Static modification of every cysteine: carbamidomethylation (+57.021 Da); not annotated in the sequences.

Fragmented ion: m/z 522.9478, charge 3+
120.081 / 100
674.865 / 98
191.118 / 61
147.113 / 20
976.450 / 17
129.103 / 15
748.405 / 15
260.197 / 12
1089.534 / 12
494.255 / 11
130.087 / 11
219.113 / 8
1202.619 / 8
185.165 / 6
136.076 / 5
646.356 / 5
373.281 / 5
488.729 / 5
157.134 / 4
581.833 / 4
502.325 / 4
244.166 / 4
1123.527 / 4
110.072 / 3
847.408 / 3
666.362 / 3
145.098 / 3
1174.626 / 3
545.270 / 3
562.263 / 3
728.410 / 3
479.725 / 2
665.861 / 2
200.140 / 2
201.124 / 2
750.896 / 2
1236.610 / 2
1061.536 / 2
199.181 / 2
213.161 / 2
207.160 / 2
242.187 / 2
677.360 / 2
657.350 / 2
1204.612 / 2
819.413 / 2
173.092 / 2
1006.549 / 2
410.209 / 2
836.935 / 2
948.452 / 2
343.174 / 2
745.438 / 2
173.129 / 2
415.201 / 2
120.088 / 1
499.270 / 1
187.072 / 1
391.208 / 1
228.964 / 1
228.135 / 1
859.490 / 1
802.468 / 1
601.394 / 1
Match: AFGERFGGGSVELLK, 0.99
PTMs: none
Calculated mass: 1565.8202 Da
Precursor error: +0.9 ppm
Matched intensity: 73%
Bonds covered: 12 of 14
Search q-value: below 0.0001
Neutral mass: 1565.822 Da
Stretches of unproven order: G8-S10
Marked peaks:
ion	m/z
imm. F	120.081
y1-H2O+	129.103
y1-NH3+	130.087
y1+	147.113
internal-GE	187.072
a2+	191.118
b2+	219.113
y2-H2O+	242.187
y2+	260.197
internal-GER	343.174
y3+	373.281
y14+++	499.270
y4+	502.325
y11++	581.833
y5+	601.394
y12++	646.356
y13-H2O++	665.861
y13-H2O++ isotope	666.362
y13++	674.865
y14++	748.405
y8+	802.468
y9+	859.490
y10+	1006.549

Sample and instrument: Sample organism: Mus musculus. Experimental condition: material: primary hepatocytes; genotype: liver-specific Cluh knockout. The protease here was trypsin. The fragmentation method was HCD, and the measurements were made on Q Exactive.